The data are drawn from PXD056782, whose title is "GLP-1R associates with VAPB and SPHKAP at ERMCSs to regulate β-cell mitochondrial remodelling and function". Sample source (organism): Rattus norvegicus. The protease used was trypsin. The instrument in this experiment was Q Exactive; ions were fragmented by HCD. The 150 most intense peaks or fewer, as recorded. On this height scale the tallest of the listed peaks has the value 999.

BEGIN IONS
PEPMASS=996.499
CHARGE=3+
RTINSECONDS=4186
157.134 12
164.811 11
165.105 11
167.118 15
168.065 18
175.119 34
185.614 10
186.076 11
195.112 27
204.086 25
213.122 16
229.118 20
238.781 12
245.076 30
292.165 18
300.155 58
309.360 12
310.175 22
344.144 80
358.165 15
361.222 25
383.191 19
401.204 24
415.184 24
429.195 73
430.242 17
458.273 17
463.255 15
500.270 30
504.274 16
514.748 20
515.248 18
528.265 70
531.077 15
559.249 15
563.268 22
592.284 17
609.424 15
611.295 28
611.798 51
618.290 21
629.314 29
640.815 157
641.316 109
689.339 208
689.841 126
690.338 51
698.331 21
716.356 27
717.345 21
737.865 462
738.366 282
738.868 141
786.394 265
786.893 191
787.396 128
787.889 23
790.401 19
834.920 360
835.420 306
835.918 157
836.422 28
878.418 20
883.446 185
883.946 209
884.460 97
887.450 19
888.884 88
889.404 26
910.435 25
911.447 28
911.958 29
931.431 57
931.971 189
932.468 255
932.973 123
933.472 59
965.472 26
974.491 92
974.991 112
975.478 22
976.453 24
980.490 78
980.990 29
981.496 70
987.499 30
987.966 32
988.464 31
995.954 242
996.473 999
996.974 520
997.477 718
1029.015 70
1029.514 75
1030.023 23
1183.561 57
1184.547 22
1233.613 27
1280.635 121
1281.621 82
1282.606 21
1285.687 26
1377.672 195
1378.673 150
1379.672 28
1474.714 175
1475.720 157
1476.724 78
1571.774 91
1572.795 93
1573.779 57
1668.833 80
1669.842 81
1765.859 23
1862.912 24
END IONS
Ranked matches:
1. ALDEVTSSQPPPPPPPPPPAQEAQESAPR, 0.99
Modified residues: none | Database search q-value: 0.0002 | Source protein: Drebrin (Dbn1, Q07266) | Protein positions: 401-429 | Protein's organism: Rattus norvegicus | Stretches of unproven order: A1-D3, S8-Q9, P19-E25, S26-P28
Fragment assignments: 737.865 -> y14++, 834.920 -> y16++, 835.420 -> y16++ iso1, 738.366 -> y14++ iso1, 786.394 -> y15++, 932.468 -> y18++ iso1, 883.946 -> y17++ iso1, 689.339 -> y13++, 1377.672 -> y13+, 786.893 -> y15++ iso1, 931.971 -> y18++, 883.446 -> y17++, 1474.714 -> y14+, 835.918 -> y16++ iso2, 1475.720 -> y14+ iso1, 640.815 -> y12++, 1378.673 -> y13+ iso1, 738.868 -> y14++ iso2, 787.396 -> y15++ iso2, 689.841 -> y13++ iso1, 932.973 -> y18++ iso2, 1280.635 -> y12+, 641.316 -> y12++ iso1, 1571.774 -> y15+, 1669.842 -> y16+ iso1, 1668.833 -> y16+, 344.144 -> DEV internal, 980.490 -> y19++, 1476.724 -> y14+ iso2, 1029.514 -> y20++ iso1, 429.195 -> b4+, 1029.015 -> y20++, 528.265 -> b5+, 933.472 -> y18++ iso3, 300.155 -> b3+, 1183.561 -> y11+, 931.431 -> b9+, 690.338 -> y13++ iso2, 175.119 -> y1+, 245.076 -> DE internal, 500.270 -> a5+, 629.314 -> b6+, 980.990 -> y19++ iso1, 1379.672 -> y13+ iso2, 611.295 -> b6-H2O+, 836.422 -> y16++ iso3, 716.356 -> b7+, 195.112 -> PP internal, 401.204 -> a4+, 1862.912 -> y18+, 1765.859 -> y17+, 1030.023 -> y20++ iso2, 698.331 -> b7-H2O+, 229.118 -> LD internal, 292.165 -> PPP internal, 430.242 -> y4+, 592.284 -> y11++, 167.118 -> b2-H2O+, 157.134 -> a2+